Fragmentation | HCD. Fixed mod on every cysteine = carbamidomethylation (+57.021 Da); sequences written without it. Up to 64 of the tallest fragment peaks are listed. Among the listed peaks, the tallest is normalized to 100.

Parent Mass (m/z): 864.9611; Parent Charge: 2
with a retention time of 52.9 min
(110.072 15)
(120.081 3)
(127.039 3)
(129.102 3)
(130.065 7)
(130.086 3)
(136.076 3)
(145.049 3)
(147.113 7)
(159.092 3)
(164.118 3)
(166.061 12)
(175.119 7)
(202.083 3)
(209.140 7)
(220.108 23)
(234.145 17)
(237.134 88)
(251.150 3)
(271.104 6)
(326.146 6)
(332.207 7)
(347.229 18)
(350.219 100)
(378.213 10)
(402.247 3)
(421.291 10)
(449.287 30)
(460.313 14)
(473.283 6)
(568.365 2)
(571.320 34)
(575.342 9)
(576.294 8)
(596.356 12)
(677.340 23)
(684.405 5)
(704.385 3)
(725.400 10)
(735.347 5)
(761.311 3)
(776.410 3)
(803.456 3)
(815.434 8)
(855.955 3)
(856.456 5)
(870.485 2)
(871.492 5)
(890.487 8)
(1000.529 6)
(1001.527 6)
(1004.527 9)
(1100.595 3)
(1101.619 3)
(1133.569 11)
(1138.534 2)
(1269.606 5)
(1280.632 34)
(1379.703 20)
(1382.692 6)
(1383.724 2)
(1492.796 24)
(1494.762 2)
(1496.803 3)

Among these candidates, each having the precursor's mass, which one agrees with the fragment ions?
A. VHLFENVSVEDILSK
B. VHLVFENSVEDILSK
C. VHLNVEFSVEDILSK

B

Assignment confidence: confident, 99%
Labelled peaks:
| m/z | ion |
|---|---|
| 110.072 | imm. H |
| 120.081 | imm. F |
| 129.102 | y1-H2O |
| 130.086 | y1-NH3 |
| 147.113 | y1 |
| 202.083 | internal NS |
| 209.140 | a2 |
| 234.145 | y2 |
| 237.134 | b2 |
| 251.150 | internal HL |
| 332.207 | b3-H2O |
| 347.229 | y3 |
| 350.219 | b3 |
| 421.291 | a4 |
| 449.287 | b4 |
| 460.313 | y4 |
| 568.365 | a5 |
| 575.342 | y5 |
| 596.356 | b5 |
| 704.385 | y6 |
| 725.400 | b6 |
| 803.456 | y7 |
| 815.434 | y14++ |
| 855.955 | precursor-H2O++ |
| 856.456 | precursor-NH3++ |
| 890.487 | y8 |
| 1004.527 | y9 |
| 1133.569 | y10 |
| 1269.606 | b11 |
| 1280.632 | y11 |
| 1379.703 | y12 |
| 1382.692 | b12 |
| 1492.796 | y13 |